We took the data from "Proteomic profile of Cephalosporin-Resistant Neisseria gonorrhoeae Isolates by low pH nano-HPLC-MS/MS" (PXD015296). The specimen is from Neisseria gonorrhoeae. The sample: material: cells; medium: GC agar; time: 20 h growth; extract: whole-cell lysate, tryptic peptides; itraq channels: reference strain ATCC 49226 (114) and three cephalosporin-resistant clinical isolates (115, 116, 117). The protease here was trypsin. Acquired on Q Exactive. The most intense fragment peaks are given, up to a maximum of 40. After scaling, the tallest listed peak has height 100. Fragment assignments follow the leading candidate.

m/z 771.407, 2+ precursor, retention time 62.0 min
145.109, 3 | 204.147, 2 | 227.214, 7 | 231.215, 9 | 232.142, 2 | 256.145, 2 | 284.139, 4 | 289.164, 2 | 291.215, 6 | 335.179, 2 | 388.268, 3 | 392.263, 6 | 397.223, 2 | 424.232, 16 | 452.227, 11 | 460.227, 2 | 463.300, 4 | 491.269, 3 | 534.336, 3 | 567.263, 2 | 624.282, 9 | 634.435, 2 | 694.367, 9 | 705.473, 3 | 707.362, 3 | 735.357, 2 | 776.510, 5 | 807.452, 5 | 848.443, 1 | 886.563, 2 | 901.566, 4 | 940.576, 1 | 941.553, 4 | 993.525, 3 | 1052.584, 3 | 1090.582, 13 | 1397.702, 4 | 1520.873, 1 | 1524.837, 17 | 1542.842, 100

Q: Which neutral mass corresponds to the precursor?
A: From (m/z − 1.00728) × 2 we get 1540.799 Da.

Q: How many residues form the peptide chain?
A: Length: 11 residues.

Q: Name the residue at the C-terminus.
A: Lysine [K].

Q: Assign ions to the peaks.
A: 145.109 (tag ion), 204.147 (a1), 232.142 (b1), 289.164 (b2), 291.215 (y1), 392.263 (y2), 397.223 (internal PWI), 424.232 (a3), 452.227 (b3), 463.300 (y3), 534.336 (y4), 694.367 (y5), 707.362 (a5), 735.357 (b5), 807.452 (y6), 848.443 (b6), 993.525 (y7), 1090.582 (y8)

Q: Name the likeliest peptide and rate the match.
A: [iTRAQ4plex]-SGYPWIC[Carbamidomethyl]AATK[iTRAQ4plex] (firm, 99%)

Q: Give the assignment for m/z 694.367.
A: m/z 694.367 is identified as y5, representing the last 5 residues (CAATK), charge 1+.

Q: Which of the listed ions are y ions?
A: y1, y2, y3, y4, y5, y6, y7 and y8.